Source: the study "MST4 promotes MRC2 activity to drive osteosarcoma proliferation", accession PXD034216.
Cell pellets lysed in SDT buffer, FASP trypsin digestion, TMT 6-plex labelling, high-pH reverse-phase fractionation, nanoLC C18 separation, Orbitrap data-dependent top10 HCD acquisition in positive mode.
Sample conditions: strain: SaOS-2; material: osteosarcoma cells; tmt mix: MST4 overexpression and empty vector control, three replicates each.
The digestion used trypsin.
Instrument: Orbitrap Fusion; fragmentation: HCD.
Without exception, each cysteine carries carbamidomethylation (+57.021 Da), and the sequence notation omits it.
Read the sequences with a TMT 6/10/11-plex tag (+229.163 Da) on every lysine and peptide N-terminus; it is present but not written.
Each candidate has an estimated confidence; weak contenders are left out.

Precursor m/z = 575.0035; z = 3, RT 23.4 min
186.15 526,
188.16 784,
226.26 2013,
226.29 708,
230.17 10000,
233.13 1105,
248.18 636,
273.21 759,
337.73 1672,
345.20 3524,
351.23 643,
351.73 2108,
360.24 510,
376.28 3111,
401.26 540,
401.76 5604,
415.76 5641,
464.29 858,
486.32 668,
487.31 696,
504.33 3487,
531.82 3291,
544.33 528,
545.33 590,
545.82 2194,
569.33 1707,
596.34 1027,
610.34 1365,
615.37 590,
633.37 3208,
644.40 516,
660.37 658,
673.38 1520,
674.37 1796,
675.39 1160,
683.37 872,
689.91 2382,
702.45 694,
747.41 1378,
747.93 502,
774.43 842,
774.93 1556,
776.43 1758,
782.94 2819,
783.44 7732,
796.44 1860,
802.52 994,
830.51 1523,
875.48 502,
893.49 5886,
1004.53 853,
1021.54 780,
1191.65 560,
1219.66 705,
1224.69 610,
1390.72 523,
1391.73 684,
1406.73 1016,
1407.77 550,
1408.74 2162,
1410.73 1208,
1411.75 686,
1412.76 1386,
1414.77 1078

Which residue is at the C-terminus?
Lysine (K)

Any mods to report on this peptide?
No modification to report.

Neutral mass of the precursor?
Result 1721.989 Da; calc: (m/z − 1.00728) × 3.

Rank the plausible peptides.
DKQPYEQK
Confidence: secure

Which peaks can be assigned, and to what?
230.17 tag ion
345.20 b(1)
351.73 b(2) 2+
376.28 y(1)
415.76 b(3) 2+
464.29 b(4) 2+
486.32 y(2)-H2O
487.31 y(2)-NH3
504.33 y(2)
545.82 b(5) 2+
569.33 parent-NH3 3+
610.34 b(6) 2+
615.37 y(3)-H2O
633.37 y(3)
674.37 b(7) 2+
689.91 y(7) 2+
702.45 b(2)
796.44 y(4)
802.52 a(3)
830.51 b(3)
875.48 y(5)-H2O
893.49 y(5)
1004.53 y(6)-NH3
1021.54 y(6)
1219.66 b(6)

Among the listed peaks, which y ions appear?
y1, y2, y3, y4, y5, y6 and y7.